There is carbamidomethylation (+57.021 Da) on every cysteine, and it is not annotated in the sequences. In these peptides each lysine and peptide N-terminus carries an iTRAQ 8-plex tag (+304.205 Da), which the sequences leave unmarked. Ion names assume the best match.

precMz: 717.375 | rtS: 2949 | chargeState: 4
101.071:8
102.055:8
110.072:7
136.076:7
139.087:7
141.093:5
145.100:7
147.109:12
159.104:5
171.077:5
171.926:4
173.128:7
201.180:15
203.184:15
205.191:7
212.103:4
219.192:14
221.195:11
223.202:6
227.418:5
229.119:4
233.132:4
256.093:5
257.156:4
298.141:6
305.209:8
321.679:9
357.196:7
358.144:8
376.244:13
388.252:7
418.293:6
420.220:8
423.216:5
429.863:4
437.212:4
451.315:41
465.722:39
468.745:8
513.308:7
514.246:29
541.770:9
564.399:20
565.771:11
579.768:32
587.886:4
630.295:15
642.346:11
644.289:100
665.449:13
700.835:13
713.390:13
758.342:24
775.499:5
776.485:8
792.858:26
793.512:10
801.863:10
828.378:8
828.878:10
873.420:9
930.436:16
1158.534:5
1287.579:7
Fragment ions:
ion	m/z
y1+	451.32
y2+	564.40
y3+	665.45
y4+	793.51
b1+	376.24
b2+	513.31
b2++	257.16
b3+	642.35
b3++	321.68
b4+	713.39
b4++	357.20
b5+	873.42
b5++	437.21
b6+	930.44
b6++	465.72
b7++	514.25
b8+	1158.53
b8++	579.77
b9+	1287.58
b9++	644.29
b10++	700.84
b11++	758.34
b12++	801.86
y4-H2O+	775.50
y4-NH3+	776.49
y4-H2O++	388.25
b12-H2O++	792.86
b13-H2O++	828.38
internal ID	229.12
internal PME	358.14
Q immonium	101.07
E immonium	102.06
H immonium	110.07
tag ion	305.21
b13-H2O++ isotope	828.88
Putative peptide: AHEACGPMEIDSALSTVQTLK, 0.99
Theoretical neutral mass: 2865.4826 Da | Matched intensity: 71% | Bonds covered: 16 of 20 | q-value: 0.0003 | Precursor neutral mass: 2865.471 Da

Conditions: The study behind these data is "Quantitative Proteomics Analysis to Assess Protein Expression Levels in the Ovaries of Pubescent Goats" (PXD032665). The sample under study is from Capra hircus. The sample: strain: Anhui white goat; material: ovary; itraq mix: prepubertal and pubertal ovaries. Proteolysis was carried out with trypsin. What were the spectra measured on? Q Exactive HF.